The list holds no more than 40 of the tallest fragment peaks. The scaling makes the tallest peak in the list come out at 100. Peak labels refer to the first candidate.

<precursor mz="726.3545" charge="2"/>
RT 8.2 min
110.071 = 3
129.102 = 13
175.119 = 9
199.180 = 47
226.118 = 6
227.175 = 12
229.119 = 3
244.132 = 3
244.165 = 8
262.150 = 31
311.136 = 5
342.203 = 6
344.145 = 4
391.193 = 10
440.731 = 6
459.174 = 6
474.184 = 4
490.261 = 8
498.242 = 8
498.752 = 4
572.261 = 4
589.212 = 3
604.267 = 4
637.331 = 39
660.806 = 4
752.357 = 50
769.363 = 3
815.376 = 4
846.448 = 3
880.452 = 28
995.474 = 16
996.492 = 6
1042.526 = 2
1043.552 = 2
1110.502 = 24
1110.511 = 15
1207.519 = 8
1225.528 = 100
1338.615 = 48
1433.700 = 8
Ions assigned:
mz,ion
175.119,y(1)
199.180,a(2)
227.175,b(2)
229.119,int(LD)
262.150,y(2)
342.203,b(3)
344.145,int(LDD)
391.193,y(3)
440.731,y(7) 2+
459.174,int(LDDD)
474.184,int(DDDK)
490.261,y(4)
498.242,y(8) 2+
572.261,b(5)
604.267,y(10)-H2O 2+
637.331,y(5)
660.806,y(11)-H2O 2+
752.357,y(6)
815.376,b(7)
880.452,y(7)
995.474,y(8)
1110.502,y(9)
1207.519,y(10)-H2O
1225.528,y(10)
1338.615,y(11)
Putative peptide: LLDDDKDFVESR
Certainty: very strong
Other candidates: none found
Modifications: none
Chemical formula: C62H98N16O24
Theoretical neutral mass: 1450.6940 Da
Precursor neutral mass: 1450.694 Da
Stretches of unproven order: none

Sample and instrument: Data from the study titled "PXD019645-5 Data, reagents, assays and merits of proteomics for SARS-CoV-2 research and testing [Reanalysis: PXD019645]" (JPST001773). Protein cleavage by trypsin. The data come from Orbitrap Fusion Lumos.